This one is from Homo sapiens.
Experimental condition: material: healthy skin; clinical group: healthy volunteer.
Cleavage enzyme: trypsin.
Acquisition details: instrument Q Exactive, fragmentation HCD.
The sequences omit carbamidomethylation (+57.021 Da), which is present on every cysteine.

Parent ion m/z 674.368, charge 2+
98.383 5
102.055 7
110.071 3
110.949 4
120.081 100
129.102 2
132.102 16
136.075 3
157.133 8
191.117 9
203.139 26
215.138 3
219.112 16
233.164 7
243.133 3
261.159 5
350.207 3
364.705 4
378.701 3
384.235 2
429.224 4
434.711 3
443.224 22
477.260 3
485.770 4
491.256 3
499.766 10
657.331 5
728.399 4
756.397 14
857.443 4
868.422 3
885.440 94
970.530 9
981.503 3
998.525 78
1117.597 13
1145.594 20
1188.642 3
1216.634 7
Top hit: NLRESGVELFAI
Conf.: 99%
Modified residues: none; Bond coverage: 7 of 11; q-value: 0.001; Source protein: Collagen alpha-1(XIV) chain (COL14A1, Q05707); Residues: 281-292; Measured neutral mass: 1346.721 Da; Residues whose order the peaks leave open: N1-R3, E4-G6
Identified fragments:
98.383 5 n/a
102.055 7 Imm-E
110.071 3 n/a
110.949 4 n/a
120.081 100 Imm-F
129.102 2 n/a
132.102 16 y1
136.075 3 n/a
157.133 8 n/a
191.117 9 internal-FA-CO
203.139 26 y2
215.138 3 internal-EL-CO
219.112 16 internal-FA
233.164 7 internal-LF-CO
243.133 3 internal-EL
261.159 5 internal-LF
350.207 3 y3
364.705 4 n/a
378.701 3 b7 2+
384.235 2 b3
429.224 4 n/a
434.711 3 b8-NH3 2+
443.224 22 b8 2+
477.260 3 n/a
485.770 4 n/a
491.256 3 b9-NH3 2+
499.766 10 b9 2+
657.331 5 b6
728.399 4 a7
756.397 14 b7
857.443 4 a8
868.422 3 b8-NH3
885.440 94 b8
970.530 9 a9
981.503 3 b9-NH3
998.525 78 b9
1117.597 13 a10
1145.594 20 b10
1188.642 3 a11
1216.634 7 b11